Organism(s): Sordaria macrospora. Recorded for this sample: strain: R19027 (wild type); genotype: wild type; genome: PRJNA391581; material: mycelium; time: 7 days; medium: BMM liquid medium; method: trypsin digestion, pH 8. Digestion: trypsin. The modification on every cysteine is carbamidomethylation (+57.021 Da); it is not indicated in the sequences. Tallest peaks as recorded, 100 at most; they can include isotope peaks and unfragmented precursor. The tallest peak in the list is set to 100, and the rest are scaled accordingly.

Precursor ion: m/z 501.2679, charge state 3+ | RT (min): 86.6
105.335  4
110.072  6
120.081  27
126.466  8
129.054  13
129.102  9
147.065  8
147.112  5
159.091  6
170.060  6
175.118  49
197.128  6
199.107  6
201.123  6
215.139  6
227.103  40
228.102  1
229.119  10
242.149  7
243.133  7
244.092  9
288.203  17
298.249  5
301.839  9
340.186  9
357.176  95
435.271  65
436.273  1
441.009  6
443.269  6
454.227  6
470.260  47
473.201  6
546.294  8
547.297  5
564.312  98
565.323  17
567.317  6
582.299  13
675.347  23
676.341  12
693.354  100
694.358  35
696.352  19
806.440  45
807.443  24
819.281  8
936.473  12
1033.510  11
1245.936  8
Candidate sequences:
  LDQLPELEEFLR (near certain, 99%)
Modifications: none
Chemical formula: C68H108N16O22
From protein: Clathrin heavy chain (SMACR_05963, A0A8S8ZQY1)
Residues: 1188-1199
Neutral mass: 1500.782 Da
Order not fixed by the main ion series: L1-D2
Interpreted peaks: 120.08 = immonium F; 175.12 = y(1); 199.11 = PE-CO internal; 201.12 = a(2); 215.14 = EL-CO internal; 227.10 = PE internal; 229.12 = b(2); 242.15 = QL internal; 243.13 = EL internal; 244.09 = DQ internal; 288.20 = y(2); 340.19 = LPE internal; 357.18 = b(3); 435.27 = y(3); 436.27 = y(3) isotope; 454.23 = DQLP internal; 470.26 = b(4); 564.31 = y(4); 567.32 = b(5); 675.35 = y(5)-H2O; 693.35 = y(5); 694.36 = y(5) isotope; 696.35 = b(6); 806.44 = y(6); 807.44 = y(6) isotope